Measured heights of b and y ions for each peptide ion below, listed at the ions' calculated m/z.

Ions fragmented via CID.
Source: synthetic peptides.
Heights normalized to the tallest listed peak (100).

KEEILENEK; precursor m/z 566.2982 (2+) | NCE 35
258.145; 14 (b2)
260.124; 2 (y4^2)
276.155; 2 (y2)
307.181; 1 (b5^2)
373.208; 1 (y6^2)
387.187; 3 (b3)
390.198; 1 (y3)
428.724; 12 (b7^2)
493.245; 8 (b8^2)
500.271; 5 (b4)
502.251; 66 (y8^2)
613.356; 1 (b5)
742.398; 1 (b6)
745.409; 1 (y6)
856.441; 31 (b7)
874.452; 100 (y7)
985.484; 42 (b8)
1003.494; 7 (y8)

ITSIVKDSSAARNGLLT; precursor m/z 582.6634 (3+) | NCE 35
215.139; 4 (b2)
233.150; 3 (y2)
302.171; 1 (b3)
321.713; 1 (b6^2)
337.203; 1 (y6^2)
346.234; 1 (y3)
379.226; 1 (b7^2)
403.255; 1 (y4)
408.240; 1 (y8^2)
415.255; 1 (b4)
451.756; 2 (y9^2)
466.258; 1 (b9^2)
495.272; 1 (y10^2)
501.777; 2 (b10^2)
514.324; 3 (b5)
517.298; 2 (y5)
537.295; 8 (b11^2)
552.786; 2 (y11^2)
615.346; 3 (b12^2)
666.367; 1 (y13^2)
672.367; 1 (b13^2)
673.399; 2 (y6)
700.878; 3 (b14^2)
722.910; 1 (y14^2)
744.436; 2 (y7)
757.420; 66 (b15^2)
757.445; 66 (b7)
766.426; 15 (y15^2)
813.962; 100 (b16^2)
816.949; 2 (y16^2)
844.477; 1 (b8)
902.505; 2 (y9)
931.509; 1 (b9)
989.537; 1 (y10)
1002.547; 1 (b10)
1073.584; 1 (b11)
1104.564; 1 (y11)
1229.685; 1 (b12)
1232.659; 1 (y12)
1400.749; 1 (b14)

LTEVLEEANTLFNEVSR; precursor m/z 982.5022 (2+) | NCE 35
344.182; 2 (b3)
361.219; 12 (y3)
443.250; 5 (b4)
483.256; 1 (y8^2)
490.262; 13 (y4)
540.278; 1 (y9^2)
556.334; 6 (b5)
575.796; 1 (y10^2)
604.305; 54 (y5)
640.318; 2 (y11^2)
685.377; 11 (b6)
751.373; 100 (y6)
810.915; 2 (y14^2)
814.419; 15 (b7)
864.457; 46 (y7)
875.436; 2 (y15^2)
885.456; 34 (b8)
925.960; 1 (y16^2)
965.505; 44 (y8)
999.499; 8 (b9)
1079.548; 55 (y9)
1100.547; 27 (b10)
1150.585; 38 (y10)
1213.631; 26 (b11)
1279.628; 32 (y11)
1360.699; 21 (b12)
1408.670; 29 (y12)
1474.742; 7 (b13)
1521.754; 13 (y13)
1603.785; 9 (b14)
1620.823; 2 (y14)
1702.853; 20 (b15)
1749.865; 1 (y15)
1789.885; 5 (b16)

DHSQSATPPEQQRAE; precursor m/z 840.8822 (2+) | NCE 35
253.093; 3 (b2)
340.125; 2 (b3)
364.154; 1 (b7^2)
375.199; 2 (y3)
429.209; 1 (y7^2)
468.184; 3 (b4)
477.736; 1 (y8^2)
503.257; 3 (y4)
525.728; 1 (b10^2)
528.259; 1 (y9^2)
555.216; 3 (b5)
563.778; 1 (y10^2)
589.757; 1 (b11^2)
607.294; 1 (y11^2)
626.253; 7 (b6)
631.316; 4 (y5)
714.839; 2 (y13^2)
727.301; 37 (b7)
731.837; 5 (b13^2)
760.358; 2 (y6)
767.356; 8 (b14^2)
783.369; 14 (y14^2)
824.353; 5 (b8)
857.411; 4 (y7)
921.406; 1 (b9)
954.464; 100 (y8)
1050.449; 3 (b10)
1055.512; 17 (y9)
1126.549; 6 (y10)
1178.507; 2 (b11)
1213.581; 8 (y11)
1306.566; 2 (b12)
1341.639; 4 (y12)
1428.671; 7 (y13)
1533.704; 1 (b14)

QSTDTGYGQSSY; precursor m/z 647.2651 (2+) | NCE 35
182.081; 2 (y1)
216.098; 12 (b2)
269.113; 24 (y2)
317.146; 1 (b3)
356.145; 31 (y3)
432.173; 16 (b4)
484.204; 15 (y4)
533.220; 36 (b5)
541.225; 100 (y5)
590.242; 17 (b6)
704.289; 17 (y6)
753.305; 71 (b7)
761.310; 52 (y7)
810.326; 9 (b8)
862.358; 23 (y8)
938.385; 49 (b9)
977.385; 7 (y9)
1025.417; 19 (b10)
1078.432; 3 (y10)
1112.449; 25 (b11)
1165.464; 1 (y11)

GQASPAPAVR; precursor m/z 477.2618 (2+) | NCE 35
175.119; 2 (y1)
186.087; 22 (b2)
257.124; 17 (b3)
257.161; 17 (y5^2)
274.187; 1 (y2)
305.687; 3 (y6^2)
344.156; 43 (b4)
345.224; 6 (y3)
349.203; 2 (y7^2)
384.722; 2 (y8^2)
441.209; 1 (b5)
442.277; 8 (y4)
448.751; 2 (y9^2)
512.246; 5 (b6)
513.314; 3 (y5)
609.299; 1 (b7)
610.367; 100 (y6)
680.336; 1 (b8)
697.399; 37 (y7)
768.436; 42 (y8)
779.405; 3 (b9)

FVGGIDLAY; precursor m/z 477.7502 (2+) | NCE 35
182.081; 62 (y1)
247.144; 4 (b2)
253.118; 16 (y2)
304.166; 3 (b3)
361.187; 7 (b4)
366.202; 4 (y3)
589.298; 7 (b6)
594.313; 7 (y5)
651.335; 2 (y6)
702.382; 17 (b7)
708.356; 3 (y7)
773.419; 100 (b8)
807.425; 1 (y8)

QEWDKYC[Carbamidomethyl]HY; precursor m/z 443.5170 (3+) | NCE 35
160.074; 1 (y2^2)
182.081; 19 (y1)
240.089; 7 (y3^2)
258.108; 3 (b2)
319.140; 4 (y2)
321.621; 18 (y4^2)
344.158; 2 (b5^2)
385.668; 36 (y5^2)
425.690; 6 (b6^2)
443.182; 1 (y6^2)
444.188; 1 (b3)
479.171; 14 (y3)
505.705; 2 (b7^2)
536.221; 100 (y7^2)
559.215; 1 (b4)
574.235; 28 (b8^2)
600.743; 4 (y8^2)
642.234; 18 (y4)
687.310; 2 (b5)
770.329; 1 (y5)
850.373; 1 (b6)
885.356; 1 (y6)
1010.404; 1 (b7)

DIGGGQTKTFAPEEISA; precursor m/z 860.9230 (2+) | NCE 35
286.140; 1 (b3)
290.171; 1 (y3)
343.161; 1 (b4)
379.196; 1 (b8^2)
400.183; 1 (b5)
419.214; 1 (y4)
503.254; 1 (b10^2)
528.241; 3 (b6)
548.256; 1 (y5)
587.299; 1 (b12^2)
597.306; 1 (y11^2)
629.289; 4 (b7)
645.309; 61 (y6)
651.820; 2 (b13^2)
661.335; 1 (y12^2)
689.846; 1 (y13^2)
716.341; 52 (b14^2)
716.346; 52 (y7)
718.357; 2 (y14^2)
746.868; 5 (y15^2)
757.384; 6 (b8)
772.883; 56 (b15^2)
803.410; 2 (y16^2)
816.399; 27 (b16^2)
863.415; 1 (y8)
964.462; 4 (y9)
1005.500; 20 (b10)
1076.537; 100 (b11)
1092.557; 3 (y10)
1173.590; 1 (b12)
1193.605; 3 (y11)
1302.632; 4 (b13)
1321.663; 1 (y12)
1378.685; 1 (y13)
1431.675; 6 (b14)
1435.706; 1 (y14)
1492.728; 1 (y15)
1544.759; 1 (b15)

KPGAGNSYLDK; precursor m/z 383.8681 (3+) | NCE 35
147.113; 4 (y1)
177.610; 1 (b4^2)
188.116; 3 (y3^2)
206.121; 1 (b5^2)
226.155; 8 (b2)
262.140; 10 (y2)
263.143; 8 (b6^2)
269.647; 11 (y4^2)
283.176; 1 (b3)
306.659; 16 (b7^2)
313.163; 12 (y5^2)
354.214; 3 (b4)
370.185; 10 (y6^2)
375.224; 100 (y3)
411.235; 6 (b5)
434.214; 1 (y8^2)
444.732; 1 (b9^2)
462.725; 2 (y9^2)
502.246; 11 (b10^2)
511.251; 2 (y10^2)
525.278; 13 (b6)
538.287; 23 (y4)
612.310; 8 (b7)
625.319; 6 (y5)
739.362; 1 (y6)
775.373; 1 (b8)
796.384; 1 (y7)